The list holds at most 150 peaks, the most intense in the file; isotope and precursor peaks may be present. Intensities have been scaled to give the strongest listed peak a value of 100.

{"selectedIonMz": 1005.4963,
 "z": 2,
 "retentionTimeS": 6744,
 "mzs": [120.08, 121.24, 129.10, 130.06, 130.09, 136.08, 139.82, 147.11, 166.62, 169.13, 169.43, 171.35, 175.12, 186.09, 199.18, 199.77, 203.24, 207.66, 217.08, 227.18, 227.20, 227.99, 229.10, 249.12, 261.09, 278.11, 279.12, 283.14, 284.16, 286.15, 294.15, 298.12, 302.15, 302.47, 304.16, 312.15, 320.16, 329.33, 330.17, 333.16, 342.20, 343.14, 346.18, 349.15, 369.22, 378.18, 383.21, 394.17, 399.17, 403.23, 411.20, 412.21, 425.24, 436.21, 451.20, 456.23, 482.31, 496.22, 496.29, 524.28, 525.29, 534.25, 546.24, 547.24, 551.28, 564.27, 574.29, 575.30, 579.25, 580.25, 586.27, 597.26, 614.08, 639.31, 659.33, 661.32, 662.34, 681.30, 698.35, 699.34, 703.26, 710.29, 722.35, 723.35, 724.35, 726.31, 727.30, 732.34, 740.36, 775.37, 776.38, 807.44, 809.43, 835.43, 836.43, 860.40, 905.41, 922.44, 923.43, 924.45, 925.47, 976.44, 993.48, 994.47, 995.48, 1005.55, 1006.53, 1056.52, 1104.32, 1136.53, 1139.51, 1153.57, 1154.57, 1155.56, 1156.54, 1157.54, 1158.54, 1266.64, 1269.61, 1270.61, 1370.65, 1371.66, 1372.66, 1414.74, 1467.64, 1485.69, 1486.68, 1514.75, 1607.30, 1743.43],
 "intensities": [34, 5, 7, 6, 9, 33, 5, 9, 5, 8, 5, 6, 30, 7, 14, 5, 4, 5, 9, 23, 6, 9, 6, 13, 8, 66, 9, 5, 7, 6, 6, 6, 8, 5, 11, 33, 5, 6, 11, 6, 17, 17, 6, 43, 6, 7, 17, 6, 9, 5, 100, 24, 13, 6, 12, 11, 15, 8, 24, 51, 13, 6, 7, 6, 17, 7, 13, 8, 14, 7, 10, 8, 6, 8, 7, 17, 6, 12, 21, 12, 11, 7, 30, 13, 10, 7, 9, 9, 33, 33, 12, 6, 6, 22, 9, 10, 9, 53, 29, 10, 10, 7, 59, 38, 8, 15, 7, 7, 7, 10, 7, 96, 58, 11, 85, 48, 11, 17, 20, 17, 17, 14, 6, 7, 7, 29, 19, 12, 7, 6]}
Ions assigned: y1 (147.11), y4 (551.28), y5 (698.35), y7 (925.47), y8 (1056.52), y9 (1153.57), y10 (1266.64), y12 (1514.75), b2 (278.11), b3 (349.15), b4 (496.22), b5 (597.26), y1-H2O (129.10), y1-NH3 (130.09), y4-NH3 (534.25), y9-NH3 (1136.53), b2-NH3 (261.09), b5-H2O (579.25), b5-NH3 (580.25), b6-NH3 (727.30), internal AFT-H2O (302.15), internal AFT (320.16), internal PMN (343.14), internal IPMN (456.23), internal PMNLFE (732.34), immonium F (120.08), immonium Y (136.08), b2 13C (279.12), y5 13C (699.34), y9 13C (1154.57)
Plausible peptides:
1. YNAFTFIPMNLFEQFK | secure
Calculated mass: 2008.9757 Da
Matched intensity: 28%
Protein's organism: Homo sapiens
Precursor neutral mass: 2008.978 Da
Stretches of unproven order: Y1-N2, N10-L11, E13-F15

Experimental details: The analysed material came from Homo sapiens. The protease here was trypsin. The mass spectrometer used was Q Exactive Plus, with HCD as the fragmentation method.